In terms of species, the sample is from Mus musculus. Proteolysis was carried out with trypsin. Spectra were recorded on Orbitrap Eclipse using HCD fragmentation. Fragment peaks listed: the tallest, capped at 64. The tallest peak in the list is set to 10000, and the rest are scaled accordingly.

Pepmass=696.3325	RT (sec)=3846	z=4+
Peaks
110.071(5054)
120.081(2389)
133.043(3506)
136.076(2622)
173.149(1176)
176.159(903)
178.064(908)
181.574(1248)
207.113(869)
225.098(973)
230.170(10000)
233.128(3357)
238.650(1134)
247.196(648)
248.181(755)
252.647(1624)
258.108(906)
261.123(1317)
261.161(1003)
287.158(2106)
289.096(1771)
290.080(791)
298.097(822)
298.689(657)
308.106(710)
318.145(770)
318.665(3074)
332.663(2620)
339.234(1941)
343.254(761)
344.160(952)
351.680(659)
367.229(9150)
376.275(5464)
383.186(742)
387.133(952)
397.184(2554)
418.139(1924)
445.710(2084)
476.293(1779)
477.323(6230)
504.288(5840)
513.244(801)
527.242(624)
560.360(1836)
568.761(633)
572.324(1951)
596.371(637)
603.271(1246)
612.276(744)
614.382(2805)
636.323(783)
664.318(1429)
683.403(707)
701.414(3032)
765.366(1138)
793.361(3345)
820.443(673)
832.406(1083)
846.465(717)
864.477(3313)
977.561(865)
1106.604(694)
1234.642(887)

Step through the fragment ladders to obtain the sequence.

The precursor ion (m/z 696.3325, charge 4+) has a neutral mass of 2781.301 Da.

y series, reading in from the C-terminus, initial value water plus a proton (19.018):
y1 376.275: +357.257 = K(+229.16)
y2 477.323: +101.048 = T
y3 614.382: +137.059 = H
y4 701.414: +87.032 = S
y5 864.477: +163.063 = Y
y6 977.561: +113.084 = L/I
y7 1106.604: +129.043 = E
Spacing between the final y ion and MH+: 1675.70 = residues left unassigned

b series from the N-terminal end, starting value H+ (1.007):
b1 367.229: +366.222 = H with the terminal +229.16
b2 504.288: +137.059 = H
b3 664.318: +160.030 = C(+57.02)
b4 793.361: +129.043 = E

Given the precursor mass, the b ion at 793.361 and the y ion at 1106.604 break bonds that are 883.35 apart: residues left unassigned

So far the sequence reads [TMT6plex]-HHC[Carbamidomethyl]E[gap 883.35]ELYSHTK[TMT6plex], with masses in place of the unread parts. Each L may be isoleucine.

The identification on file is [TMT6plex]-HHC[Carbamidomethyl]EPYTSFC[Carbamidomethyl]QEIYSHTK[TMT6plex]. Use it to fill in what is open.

Gap 883.35 -> PYTSFC[Carbamidomethyl]Q (883.353)
Total: 2781.305 Da calculated, 2781.301 Da from the precursor.

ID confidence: 0.99
Ions assigned:
110.071 → imm H
120.081 → imm F
133.043 → imm C(cam)
136.076 → imm Y
225.098 → int SH
230.170 → intact tag
233.128 → int PY-28
252.647 → b2^2
258.108 → int QE
261.123 → int PY
289.096 → int C[Carbamidomethyl]Q
290.080 → int C[Carbamidomethyl]E
298.097 → int HC[Carbamidomethyl]
298.689 → y3-18^2
308.106 → int FC[Carbamidomethyl]
332.663 → b3^2
339.234 → a1
367.229 → b1
376.275 → y1
387.133 → int C[Carbamidomethyl]EP
397.184 → b4^2
418.139 → int C[Carbamidomethyl]QE
445.710 → b5^2
476.293 → a2
477.323 → y2
504.288 → b2
527.242 → b6^2
568.761 → b7-18^2
596.371 → y3-18
612.276 → b8-18^2
614.382 → y3
636.323 → a3
664.318 → b3
683.403 → y4-18
701.414 → y4
765.366 → a4
793.361 → b4
846.465 → y5-18
864.477 → y5
977.561 → y6
1106.604 → y7